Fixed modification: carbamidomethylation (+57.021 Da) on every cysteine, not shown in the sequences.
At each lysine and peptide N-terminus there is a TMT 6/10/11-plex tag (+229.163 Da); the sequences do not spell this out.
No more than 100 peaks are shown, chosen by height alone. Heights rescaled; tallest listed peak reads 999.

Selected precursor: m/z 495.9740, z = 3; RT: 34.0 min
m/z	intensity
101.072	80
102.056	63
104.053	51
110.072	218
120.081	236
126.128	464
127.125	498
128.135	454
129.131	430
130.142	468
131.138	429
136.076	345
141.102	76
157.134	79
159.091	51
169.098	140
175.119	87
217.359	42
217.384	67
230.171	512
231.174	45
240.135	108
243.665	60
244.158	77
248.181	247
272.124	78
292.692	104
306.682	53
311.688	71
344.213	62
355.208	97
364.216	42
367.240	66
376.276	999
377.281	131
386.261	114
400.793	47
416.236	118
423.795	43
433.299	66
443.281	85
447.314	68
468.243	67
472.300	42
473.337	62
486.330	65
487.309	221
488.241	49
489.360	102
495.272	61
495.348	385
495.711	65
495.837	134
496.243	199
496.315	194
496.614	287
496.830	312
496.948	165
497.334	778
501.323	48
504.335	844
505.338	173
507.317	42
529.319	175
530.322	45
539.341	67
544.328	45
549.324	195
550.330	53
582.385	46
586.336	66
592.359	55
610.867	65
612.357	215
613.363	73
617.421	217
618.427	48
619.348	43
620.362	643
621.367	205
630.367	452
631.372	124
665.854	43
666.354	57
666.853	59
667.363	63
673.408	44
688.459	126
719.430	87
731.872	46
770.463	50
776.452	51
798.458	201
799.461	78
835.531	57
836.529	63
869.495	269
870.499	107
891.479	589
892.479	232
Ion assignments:
| m/z | ion |
|---|---|
| 376.276 | y1 |
| 504.335 | y2 |
| 617.421 | y3 |
| 688.459 | y4 |
| 416.236 | b2 |
| 529.319 | b3 |
| 630.367 | b4 |
| 798.458 | b6 |
| 869.495 | b7 |
| 487.309 | y2-NH3 |
| 244.158 | y2-NH3²⁺ |
| 612.357 | b4-H2O |
| 501.323 | a3 |
| 770.463 | a6 |
| 240.135 | internal PAA |
| 101.072 | imm Q |
| 102.056 | imm E |
| 230.171 | whole tag |
| 126.128 | reporter ion |
| 127.125 | reporter ion |
| 128.135 | reporter ion |
| 129.131 | reporter ion |
| 130.142 | reporter ion |
| 131.138 | reporter ion |
| 231.174 | whole tag iso1 |
| 377.281 | y1 iso1 |
| 505.338 | y2 iso1 |
| 530.322 | b3 iso1 |
| 613.363 | b4-H2O iso1 |
| 618.427 | y3 iso1 |
| 631.372 | b4 iso1 |
| 799.461 | b6 iso1 |
| 870.499 | b7 iso1 |
Match: GEITPAAIQK
ID confidence: 99%
Modified residues: only the fixed ones
Molecular formula: C61[13C]8H118N14[15N]2O19
Calculated monoisotopic mass: 1484.8968 Da
Precursor mass error: +2.2 ppm
Bonds covered: 7 of 9
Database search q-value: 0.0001
Species: Rattus norvegicus
Observed mass: 1484.900 Da
Order taken from the database: G1-E2, P5-A6

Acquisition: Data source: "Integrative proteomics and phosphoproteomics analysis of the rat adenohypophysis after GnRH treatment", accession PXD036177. The sample originates from Rattus norvegicus. Sample conditions: material: adenohypophysis; multiplexed conditions: negative control and GnRH (gonadorelin) treated. Proteolysis: trypsin. Mass spectrometer: Q Exactive HF. Fragmentation method: HCD.